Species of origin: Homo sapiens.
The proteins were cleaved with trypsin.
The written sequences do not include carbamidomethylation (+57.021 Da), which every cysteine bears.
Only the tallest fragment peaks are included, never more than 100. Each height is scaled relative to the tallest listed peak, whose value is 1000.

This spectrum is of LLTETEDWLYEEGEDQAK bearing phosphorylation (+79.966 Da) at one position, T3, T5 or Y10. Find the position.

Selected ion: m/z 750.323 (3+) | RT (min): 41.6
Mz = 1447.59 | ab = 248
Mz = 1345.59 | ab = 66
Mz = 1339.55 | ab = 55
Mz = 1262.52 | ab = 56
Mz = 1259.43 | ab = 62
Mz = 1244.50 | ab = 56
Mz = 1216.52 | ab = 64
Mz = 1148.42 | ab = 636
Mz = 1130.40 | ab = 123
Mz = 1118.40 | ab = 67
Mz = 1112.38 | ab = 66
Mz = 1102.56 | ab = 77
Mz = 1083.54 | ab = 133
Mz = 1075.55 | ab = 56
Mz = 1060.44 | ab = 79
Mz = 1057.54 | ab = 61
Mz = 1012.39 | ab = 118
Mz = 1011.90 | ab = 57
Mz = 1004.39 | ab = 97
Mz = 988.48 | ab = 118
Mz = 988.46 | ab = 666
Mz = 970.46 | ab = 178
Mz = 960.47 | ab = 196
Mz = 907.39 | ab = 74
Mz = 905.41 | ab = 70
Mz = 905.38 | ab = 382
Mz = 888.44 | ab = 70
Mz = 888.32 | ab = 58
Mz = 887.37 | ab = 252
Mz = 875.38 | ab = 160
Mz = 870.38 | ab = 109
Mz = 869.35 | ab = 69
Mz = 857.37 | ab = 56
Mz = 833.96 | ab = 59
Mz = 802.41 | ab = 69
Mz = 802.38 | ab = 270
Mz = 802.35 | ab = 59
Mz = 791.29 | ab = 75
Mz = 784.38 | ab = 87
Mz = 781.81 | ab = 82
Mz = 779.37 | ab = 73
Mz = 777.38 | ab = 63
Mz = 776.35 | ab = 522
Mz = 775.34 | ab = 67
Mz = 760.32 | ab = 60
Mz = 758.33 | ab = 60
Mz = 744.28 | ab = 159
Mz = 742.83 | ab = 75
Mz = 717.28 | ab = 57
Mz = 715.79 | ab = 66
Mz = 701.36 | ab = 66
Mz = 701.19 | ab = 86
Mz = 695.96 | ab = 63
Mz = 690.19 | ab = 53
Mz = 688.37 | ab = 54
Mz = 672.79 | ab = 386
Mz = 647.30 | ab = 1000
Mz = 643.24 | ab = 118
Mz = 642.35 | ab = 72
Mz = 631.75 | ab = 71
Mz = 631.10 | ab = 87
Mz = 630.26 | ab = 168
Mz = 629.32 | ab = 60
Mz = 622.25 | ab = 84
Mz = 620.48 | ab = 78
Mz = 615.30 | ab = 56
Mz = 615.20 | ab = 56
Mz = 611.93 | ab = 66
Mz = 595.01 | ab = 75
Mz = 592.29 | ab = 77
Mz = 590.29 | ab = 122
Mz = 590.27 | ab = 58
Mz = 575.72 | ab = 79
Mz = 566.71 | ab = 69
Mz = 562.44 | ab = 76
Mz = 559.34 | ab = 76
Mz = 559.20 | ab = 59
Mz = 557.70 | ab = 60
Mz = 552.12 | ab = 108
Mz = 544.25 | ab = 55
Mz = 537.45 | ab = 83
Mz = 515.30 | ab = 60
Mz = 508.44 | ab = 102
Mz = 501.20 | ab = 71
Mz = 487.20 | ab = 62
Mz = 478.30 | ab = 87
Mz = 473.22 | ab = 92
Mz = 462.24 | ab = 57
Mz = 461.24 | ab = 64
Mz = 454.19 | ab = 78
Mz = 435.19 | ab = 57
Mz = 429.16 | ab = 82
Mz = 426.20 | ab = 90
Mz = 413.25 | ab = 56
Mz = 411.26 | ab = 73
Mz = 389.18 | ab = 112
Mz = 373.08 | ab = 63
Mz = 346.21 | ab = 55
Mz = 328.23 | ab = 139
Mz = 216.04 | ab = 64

Looking at b7 at 802.38, b8 at 988.46 and y9 at 1148.42, the match is with Y10, not with T5. What is seen for b7 at 802.38, b8 at 988.46 and y9 at 1148.42 fits Y10 and does not fit T3. The modified site is Y10, giving LLTETEDWLY[+79.9663]EEGEDQAK.

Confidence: 99%
Annotated peaks: 216.04 is immonium Y(ph), 328.23 is b3, 346.21 is y3, 461.24 is y4, 590.27 is y5, 622.25 is y10-H2O 2+, 630.26 is y6-NH3, 647.30 is y6, 715.79 is y11-NH3 2+, 758.33 is y7-H2O, 776.35 is y7, 781.81 is y12 2+, 784.38 is b7-H2O, 802.38 is b7, 887.37 is y8-H2O, 905.38 is y8, 960.47 is a8, 970.46 is b8-H2O, 988.46 is b8, 1011.90 is y16 2+, 1012.39 is y16 2+ iso1, 1083.54 is b9-H2O, 1130.40 is y9-H2O, 1148.42 is y9, 1244.50 is y10-NH3, 1447.59 is y11